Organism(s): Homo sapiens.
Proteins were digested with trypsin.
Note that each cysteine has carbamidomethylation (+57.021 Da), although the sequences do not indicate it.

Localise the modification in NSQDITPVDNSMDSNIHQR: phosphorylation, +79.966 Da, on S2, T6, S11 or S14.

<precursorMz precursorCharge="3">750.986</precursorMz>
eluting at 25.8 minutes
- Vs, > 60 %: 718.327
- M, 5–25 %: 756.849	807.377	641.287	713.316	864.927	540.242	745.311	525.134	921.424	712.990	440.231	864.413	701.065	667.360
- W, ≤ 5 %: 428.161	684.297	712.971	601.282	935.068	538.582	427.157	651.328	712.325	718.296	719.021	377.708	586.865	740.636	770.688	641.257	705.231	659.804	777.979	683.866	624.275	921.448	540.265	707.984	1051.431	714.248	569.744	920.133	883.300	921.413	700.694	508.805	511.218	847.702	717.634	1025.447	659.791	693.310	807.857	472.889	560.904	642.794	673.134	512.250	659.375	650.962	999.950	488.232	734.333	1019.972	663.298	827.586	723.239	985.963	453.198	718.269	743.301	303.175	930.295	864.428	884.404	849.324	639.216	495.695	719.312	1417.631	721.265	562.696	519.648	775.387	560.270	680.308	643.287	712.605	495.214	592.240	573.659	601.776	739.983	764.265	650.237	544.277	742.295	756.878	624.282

What is seen for b4 at 525.134, y14²⁺ at 807.377 and y16²⁺ at 921.424 fits S2 and does not fit T6. Modification at S2 explains b4 at 525.134, y13²⁺ at 756.849 and y14²⁺ at 807.377; modification at S11 does not. Agreement with b4 at 525.134, y13²⁺ at 756.849 and y14²⁺ at 807.377 is found for S2 but not for S14. Assigned site S2: NS(+79.97)QDITPVDNSMDSNIHQR.

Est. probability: 99%
Peak assignments:
303.18	y2
377.71	y6²⁺
427.16	b4-H3PO4
440.23	y3
525.13	b4
540.24	b5-H3PO4
601.28	y10²⁺
641.29	b6-H3PO4
667.36	y5
712.97	y18³⁺
718.33	precursor-H3PO4³⁺
721.27	b6-H2O
745.31	precursor-NH3³⁺
756.85	y13²⁺
807.38	y14²⁺
921.42	y16²⁺
1019.97	y18-H3PO4²⁺